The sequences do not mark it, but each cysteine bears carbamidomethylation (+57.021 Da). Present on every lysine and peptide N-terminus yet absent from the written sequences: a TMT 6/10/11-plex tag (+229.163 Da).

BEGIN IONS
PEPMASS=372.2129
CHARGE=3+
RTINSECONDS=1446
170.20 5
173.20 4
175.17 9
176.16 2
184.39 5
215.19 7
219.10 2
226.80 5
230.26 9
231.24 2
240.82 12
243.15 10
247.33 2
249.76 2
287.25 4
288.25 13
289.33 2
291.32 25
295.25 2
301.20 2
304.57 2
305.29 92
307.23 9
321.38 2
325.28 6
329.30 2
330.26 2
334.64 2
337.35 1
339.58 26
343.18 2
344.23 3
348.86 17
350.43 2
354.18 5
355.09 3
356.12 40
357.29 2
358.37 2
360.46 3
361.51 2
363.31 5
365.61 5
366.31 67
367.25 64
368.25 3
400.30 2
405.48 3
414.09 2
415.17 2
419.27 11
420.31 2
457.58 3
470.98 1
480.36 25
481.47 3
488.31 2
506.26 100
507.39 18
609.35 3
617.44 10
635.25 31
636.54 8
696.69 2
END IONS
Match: HIESMIR (moderate, 80%); HLESMLR (very weak, 20%)
I/L variants: identical fragment masses.
Observed mass: 1113.617 Da
Labelled peaks for the leading candidate: 506.26 -> y4, 305.29 -> b3^2, 366.31 -> prec-H2O^3, 635.25 -> y5, 480.36 -> b2, 507.39 -> y4 iso1, 348.86 -> b4^2, 288.25 -> y2, 240.82 -> b2^2, 419.27 -> y3, 175.17 -> y1, 481.47 -> b2 iso1, 609.35 -> b3, 488.31 -> y4-H2O, 420.31 -> y3 iso1

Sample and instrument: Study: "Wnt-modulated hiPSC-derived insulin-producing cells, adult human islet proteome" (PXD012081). The sample analysed here came from Homo sapiens. Sample details: run type: fraction series; material: hiPSC-derived pancreatic endocrine cells and adult pancreatic islets (mixed in TMT pool); extract: basic pH reversed-phase peptide fraction. For digestion, trypsin was used. Mass spectrometer: Orbitrap Fusion. Fragmentation method: CID. MS2 resolution: low (0.5 m/z tolerance).